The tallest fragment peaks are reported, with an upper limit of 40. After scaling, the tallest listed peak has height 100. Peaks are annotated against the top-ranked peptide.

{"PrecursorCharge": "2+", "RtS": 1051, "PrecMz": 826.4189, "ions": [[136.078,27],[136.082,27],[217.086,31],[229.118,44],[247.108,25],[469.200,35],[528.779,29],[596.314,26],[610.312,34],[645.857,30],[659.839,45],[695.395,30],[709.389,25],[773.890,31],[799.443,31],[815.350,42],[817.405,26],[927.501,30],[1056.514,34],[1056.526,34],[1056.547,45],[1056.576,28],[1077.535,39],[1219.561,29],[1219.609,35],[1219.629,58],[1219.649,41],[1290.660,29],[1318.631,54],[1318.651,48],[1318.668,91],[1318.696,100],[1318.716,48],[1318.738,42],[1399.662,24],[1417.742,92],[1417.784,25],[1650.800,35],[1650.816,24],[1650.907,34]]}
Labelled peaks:
| m/z | ion |
|---|---|
| 799.443 | b7 |
| 927.501 | b9 |
| 1056.547 | b10 |
| 528.779 | b10^2 |
| 1219.609 | b11 |
| 610.312 | b11^2 |
| 1318.668 | b12 |
| 659.839 | b12^2 |
| 1417.742 | b13 |
| 709.389 | b13^2 |
| 773.890 | b14^2 |
| 217.086 | y2-18 |
| 817.405 | prec-18^2 |
| 136.078 | imm. Y |
Proposed peptides: {"KIKWGDAGAEYVVES": "confident, 99%"}
Modified residues: none | Formula: C75H114N18O24 | Calculated mass: 1650.8253 Da | Precursor mass error: -1.3 ppm | Share of listed intensity explained: 37% | Protein match: Glyceraldehyde-3-phosphate dehydrogenase (GAPDH, P04406) | Location: 84-98 | Protein's organism: Homo sapiens | Neutral mass: 1650.823 Da | Residues whose order the peaks leave open: K1-A7, G8-A9

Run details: Sample source (organism): Homo sapiens. Conditions of this sample: run type: fraction series; strain: IHW09052; material: HLA-homozygous B lymphoblastoid cells; medium: RPMI with 15% fetal bovine serum and sodium pyruvate; extract: HLA-DQ-bound peptides (SPVL3 antibody affinity eluate); fraction: RP-HPLC fraction 21. The experiment did not involve protease digestion of the sample. Data acquired on TripleTOF 5600.